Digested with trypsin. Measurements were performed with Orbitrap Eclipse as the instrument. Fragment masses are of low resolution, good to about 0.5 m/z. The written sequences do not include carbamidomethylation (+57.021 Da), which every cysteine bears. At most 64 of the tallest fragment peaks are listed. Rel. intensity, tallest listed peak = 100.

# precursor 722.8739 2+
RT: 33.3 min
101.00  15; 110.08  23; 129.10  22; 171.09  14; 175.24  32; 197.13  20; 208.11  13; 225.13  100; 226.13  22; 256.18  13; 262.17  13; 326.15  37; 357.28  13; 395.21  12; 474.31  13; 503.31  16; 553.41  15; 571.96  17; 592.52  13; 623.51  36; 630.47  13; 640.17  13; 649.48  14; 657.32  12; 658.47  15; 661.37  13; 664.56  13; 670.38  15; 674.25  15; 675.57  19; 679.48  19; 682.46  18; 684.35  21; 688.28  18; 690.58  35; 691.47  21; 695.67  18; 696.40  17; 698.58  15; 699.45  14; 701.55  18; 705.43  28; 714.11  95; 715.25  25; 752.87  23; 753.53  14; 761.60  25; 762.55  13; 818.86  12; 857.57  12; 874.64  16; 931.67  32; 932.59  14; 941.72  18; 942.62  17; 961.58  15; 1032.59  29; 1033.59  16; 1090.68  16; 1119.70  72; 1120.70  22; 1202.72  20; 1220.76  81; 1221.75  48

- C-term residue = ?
  The residue is arginine (R).

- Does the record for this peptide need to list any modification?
  None to report.

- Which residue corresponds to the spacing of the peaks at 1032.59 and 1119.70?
  Gap 87.11: serine (S), residue mass 87.03.

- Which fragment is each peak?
  y1 (175.24); y2 (262.17); y4 (474.31); y6 (690.58); y7 (761.60); y8 (874.64); y9 (931.67); y10 (1032.59); y11 (1119.70); y12 (1220.76); y13²⁺ (679.48); b2 (225.13); b3 (326.15); b7 (684.35); y3-H2O (357.28); y8-NH3 (857.57); y12-H2O (1202.72); b4-H2O (395.21); b6-H2O (553.41); a2 (197.13); precursor-H2O²⁺ (714.11); immonium H (110.08); y6+i (691.47); y7+i (762.55); y9+i (932.59); y10+i (1033.59); y11+i (1120.70); y12+i (1221.75)

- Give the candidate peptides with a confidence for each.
  SHTSTGLASEVLSR (confidence 99%)

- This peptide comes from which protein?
  START domain-containing protein (TGME49_228130, S8G6G5), residues 564 to 577.

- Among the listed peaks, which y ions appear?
  y1, y2, y4, y6, y7, y8, y9, y10, y11, y12 and y13.